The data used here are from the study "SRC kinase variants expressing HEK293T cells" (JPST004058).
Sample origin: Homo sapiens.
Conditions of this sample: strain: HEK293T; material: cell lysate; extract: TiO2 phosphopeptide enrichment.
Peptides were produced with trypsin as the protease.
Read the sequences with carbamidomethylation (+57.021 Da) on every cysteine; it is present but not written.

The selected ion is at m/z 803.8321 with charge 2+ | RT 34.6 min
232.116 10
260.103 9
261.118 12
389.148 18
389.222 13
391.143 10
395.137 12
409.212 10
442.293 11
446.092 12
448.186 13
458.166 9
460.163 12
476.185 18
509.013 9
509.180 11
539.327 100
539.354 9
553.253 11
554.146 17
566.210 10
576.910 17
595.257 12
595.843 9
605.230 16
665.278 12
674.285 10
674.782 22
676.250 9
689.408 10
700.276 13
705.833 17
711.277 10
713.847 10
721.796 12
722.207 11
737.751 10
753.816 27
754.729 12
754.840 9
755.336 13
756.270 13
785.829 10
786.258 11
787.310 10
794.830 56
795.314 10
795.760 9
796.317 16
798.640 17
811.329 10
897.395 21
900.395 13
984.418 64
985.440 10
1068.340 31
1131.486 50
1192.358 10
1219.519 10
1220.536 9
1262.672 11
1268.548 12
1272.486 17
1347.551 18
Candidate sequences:
1) CVESFSDY(ph)PPLGR (confident, 99%)
Modified residues: phosphorylation on Y8; Precursor mass error: -2.4 ppm; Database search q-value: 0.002; Observed mass: 1605.650 Da; Cleavage: one end was not made by the enzyme; Order taken from the database: C1-V2, D7-Y8, P9-R13
Labelled peaks:
mz,ion
539.327,y5+
897.395,y7+
984.418,y8+
1131.486,y9+
1347.551,y11+
674.285,y11++
260.103,b2+
389.148,b3+
476.185,b4+
1068.340,b8+
665.278,y11-H2O++
458.166,b4-H2O+
605.230,b5-H2O+
232.116,a2+
448.186,a4+
754.840,prec-H3PO4++
794.830,prec-H2O++
795.314,prec-NH3++
446.092,internal SDY(ph)
755.336,prec-H3PO4++ 13C